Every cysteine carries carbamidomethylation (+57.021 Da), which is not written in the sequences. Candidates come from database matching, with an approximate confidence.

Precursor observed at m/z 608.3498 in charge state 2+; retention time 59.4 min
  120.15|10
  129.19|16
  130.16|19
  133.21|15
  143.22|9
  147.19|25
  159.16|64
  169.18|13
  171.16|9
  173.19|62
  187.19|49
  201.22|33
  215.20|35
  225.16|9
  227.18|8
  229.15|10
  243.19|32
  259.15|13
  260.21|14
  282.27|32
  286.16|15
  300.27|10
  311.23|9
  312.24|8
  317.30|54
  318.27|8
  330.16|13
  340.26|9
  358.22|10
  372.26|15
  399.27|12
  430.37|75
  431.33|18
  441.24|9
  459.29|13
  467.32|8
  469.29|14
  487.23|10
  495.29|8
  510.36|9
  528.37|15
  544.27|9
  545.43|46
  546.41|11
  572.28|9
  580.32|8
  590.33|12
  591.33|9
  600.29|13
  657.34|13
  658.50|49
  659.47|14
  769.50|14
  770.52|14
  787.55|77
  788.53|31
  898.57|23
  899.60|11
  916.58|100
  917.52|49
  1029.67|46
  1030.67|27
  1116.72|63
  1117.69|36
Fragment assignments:
916.58: y8
787.55: y7
430.37: y4
159.16: a2
1116.72: y10
317.30: y3
917.52: y8 isotope
187.19: b2
658.50: y6
1029.67: y9
545.43: y5
1117.69: y10 isotope
282.27: b3-H2O
788.53: y7 isotope
1030.67: y9 isotope
147.19: y1
898.57: y8-H2O
130.16: y1-NH3
431.33: y4 isotope
129.19: y1-H2O
528.37: y5-NH3
260.21: y2
769.50: y7-H2O
659.47: y6 isotope
169.18: b2-H2O
546.41: y5 isotope
300.27: b3
First choice: VSLEELDLGLK
Posterior probability: 0.99
Mods: none
Bond coverage: 10 of 10
Protein: Dynein heavy chain, putative (Tb11.02.0760, Q386I6)
Protein positions: 4441-4451
Precursor neutral mass: 1214.685 Da

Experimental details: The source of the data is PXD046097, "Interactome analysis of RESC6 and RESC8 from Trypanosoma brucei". Sampled organism(s): Trypanosoma brucei. Sample details: strain: procyclic form 29-13; material: mitochondrial extract; extract: streptavidin pulldown of biotinylated proteins; genotype: RESC8-TurboID, RESC14 RNAi. The proteins underwent trypsin digestion. Fragmentation by HCD; spectra measured on Orbitrap Fusion Lumos. Expect fragment mass errors of up to 0.5 m/z.